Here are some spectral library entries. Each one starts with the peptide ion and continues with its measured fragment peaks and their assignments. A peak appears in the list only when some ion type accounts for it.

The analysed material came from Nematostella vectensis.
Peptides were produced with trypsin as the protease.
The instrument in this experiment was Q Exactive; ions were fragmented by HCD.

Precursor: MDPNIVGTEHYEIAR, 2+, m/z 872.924
136.076	41	imm(Y)
159.078	5	GT internal
175.120	23	y1
184.110	5	PN-CO internal
212.103	56	PN internal
325.188	48	PNI internal
327.133	7	DPN internal
424.258	9	PNIV internal
458.172	6	b4
488.283	5	y4
543.256	7	HYEI internal
571.257	28	b5
587.801	7	y10++
651.347	8	y5
670.328	6	b6
741.383	7	y13-NH3++
749.890	84	y13++
788.408	18	y6
1018.507	6	y8
1075.520	100	y9
1174.588	74	y10
1287.674	7	y11
Reliability: 99%

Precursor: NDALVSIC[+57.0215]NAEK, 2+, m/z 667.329
102.056	2	imm(E)
129.102	4	y1-H2O
130.087	1	y1-NH3
133.044	4	imm(C(cam))
147.113	4	y1
157.134	2	AL-CO internal
185.129	4	AL internal
202.083	8	a2
212.068	2	b2-H2O
213.051	4	b2-NH3
230.078	69	b2
273.119	9	a3
275.082	2	C[+57.0215]N internal
276.156	2	y2
283.103	4	b3-H2O
284.088	11	b3-NH3
300.156	4	DAL internal
301.115	100	b3
346.118	2	C[+57.0215]NA internal
347.191	4	y3
386.204	2	a4
397.173	2	b4-NH3
414.200	26	b4
461.239	7	y4
475.162	2	C[+57.0215]NAE internal
513.269	2	b5
604.236	2	y5-NH3
621.271	17	y5
734.356	8	y6
821.385	59	y7
920.454	51	y8
1033.540	18	y9
1104.568	8	y10
Reliability: 99%

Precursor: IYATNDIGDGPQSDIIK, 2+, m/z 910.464
129.103	22	y1-H2O
130.087	9	y1-NH3
136.076	43	imm(Y)
147.113	16	y1
173.092	9	AT internal
216.099	8	TN internal
230.078	7	ND internal
235.109	8	YA internal
249.161	63	a2
260.198	14	y2
277.155	69	b2
287.136	5	ATN internal
331.125	16	TND internal
336.157	5	YAT internal
343.163	5	NDI internal
348.193	25	b3
373.282	6	y3
402.164	23	ATND internal
431.229	5	b4-H2O
449.240	8	b4
488.311	7	y4
546.261	3	b5-NH3
575.343	11	y5
660.300	8	b6-H2O
661.286	10	b6-NH3
678.310	12	b6
800.454	9	y7
857.475	49	y8
972.495	14	y9
1011.523	5	y10-H2O
1029.524	100	y10
1142.609	35	y11
1257.643	22	y12
1354.657	3	y13-NH3
1371.676	23	y13
1472.726	22	y14
1543.760	21	y15
Reliability: 99%

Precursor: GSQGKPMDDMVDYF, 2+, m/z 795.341
120.081	24	imm(F)
136.076	100	imm(Y)
145.061	3	b2
166.087	13	y1
186.124	10	GK internal
215.104	4	VD internal
251.103	41	DY-CO internal
255.109	4	b3-H2O
273.120	3	b3
279.098	14	DY internal
312.129	4	b4-H2O
314.182	4	QGK internal
329.150	25	y2
330.142	10	b4
344.128	4	PMD internal
362.102	3	MDD internal
458.238	8	b5
458.696	3	b9++
459.154	5	PMDD internal
590.198	7	PMDDM internal
686.329	3	b7
689.265	4	PMDDMV internal
801.354	3	b8
916.386	10	b9
1047.430	15	b10
1146.491	8	b11
1261.526	28	b12
Reliability: 99%